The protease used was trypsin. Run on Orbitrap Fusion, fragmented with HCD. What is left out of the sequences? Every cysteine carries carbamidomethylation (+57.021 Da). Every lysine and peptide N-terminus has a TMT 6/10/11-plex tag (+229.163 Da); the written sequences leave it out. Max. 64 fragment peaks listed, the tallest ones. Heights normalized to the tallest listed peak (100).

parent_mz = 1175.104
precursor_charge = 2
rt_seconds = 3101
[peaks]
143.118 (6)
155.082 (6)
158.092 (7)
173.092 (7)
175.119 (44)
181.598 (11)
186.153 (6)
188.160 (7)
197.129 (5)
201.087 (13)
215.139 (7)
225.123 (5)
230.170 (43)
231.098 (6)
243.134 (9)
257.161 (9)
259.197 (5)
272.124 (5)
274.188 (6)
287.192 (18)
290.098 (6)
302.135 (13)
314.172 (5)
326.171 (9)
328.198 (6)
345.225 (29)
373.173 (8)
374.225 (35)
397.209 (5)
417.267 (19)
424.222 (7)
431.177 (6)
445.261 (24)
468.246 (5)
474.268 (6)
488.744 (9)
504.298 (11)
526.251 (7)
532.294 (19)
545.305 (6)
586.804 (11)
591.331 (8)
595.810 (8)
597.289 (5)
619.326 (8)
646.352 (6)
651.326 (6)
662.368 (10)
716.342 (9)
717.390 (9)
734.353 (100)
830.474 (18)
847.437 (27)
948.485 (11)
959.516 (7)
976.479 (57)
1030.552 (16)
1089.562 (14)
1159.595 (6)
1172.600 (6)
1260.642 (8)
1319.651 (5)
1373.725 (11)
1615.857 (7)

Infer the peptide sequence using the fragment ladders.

A precursor at m/z 1175.104 with charge 2+ means a neutral mass of 2348.193 Da.

y series from the C-terminal end, starting value H2O + H+ (19.018):
y1 175.119: +156.101 = R
y2 274.188: +99.069 = V
y3 345.225: +71.037 = A
y4 474.268: +129.043 = E
y5 545.305: +71.037 = A
y6 646.352: +101.047 = T
y7 717.390: +71.038 = A
y8 830.474: +113.084 = L/I
y9 959.516: +129.042 = E
y10 1030.552: +71.036 = A
y11 1159.595: +129.043 = E
y12 1260.642: +101.047 = T
y13 1373.725: +113.083 = L/I
y15 1615.857: +242.132 = a gap, perhaps E + L/I
Between the last y ion and the whole peptide (MH+): 733.34 = an open gap

The b-ion series, read from the N-terminus, with a start of 1.007 (one proton):
b1 287.192: +286.185 = G with the terminal +229.16
b2 374.225: +87.033 = S
b3 445.261: +71.036 = A
b4 532.294: +87.033 = S
b5 619.326: +87.032 = S
b6 734.353: +115.027 = D
b7 847.437: +113.084 = L/I
b8 976.479: +129.042 = E
b9 1089.562: +113.083 = L/I
b11 1319.651: +230.089 = a gap, perhaps E + T, or M + V

The peptide comes out as GSASSDLELTEAELATAEAVR, calculated mass 2348.191 Da. The mass differences alone cannot distinguish L from I.

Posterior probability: 0.99
Peak annotations:
ion	m/z
b6	734.35
b8	976.48
y1	175.12
whole tag	230.17
b2	374.23
y3	345.23
b7	847.44
b3	445.26
b4	532.29
a3	417.27
y8	830.47
b1	287.19
y10	1030.55
b9	1089.56
int. TEA	302.14
int. EA	201.09
a8	948.49
y13	1373.73
a4	504.30
y7	717.39
b6-H2O	716.34
int. LE	243.13
y2-NH3	257.16
b5	619.33
y12	1260.64
int. ATAE	373.17
a5	591.33
y1-NH3	158.09
int. LT	215.14
int. AT	173.09
y9	959.52
y15	1615.86
int. TE	231.10
y2	274.19
y11	1159.60
int. TEAE	431.18
y3-NH3	328.20
y4	474.27
int. AT-H2O	155.08
int. SSD	290.10
y6	646.35
y5	545.31
b10-H2O	1172.60
a1	259.20
int. LE-H2O	225.12
int. AEA	272.12
b11	1319.65
int. LT-H2O	197.13
int. AEL	314.17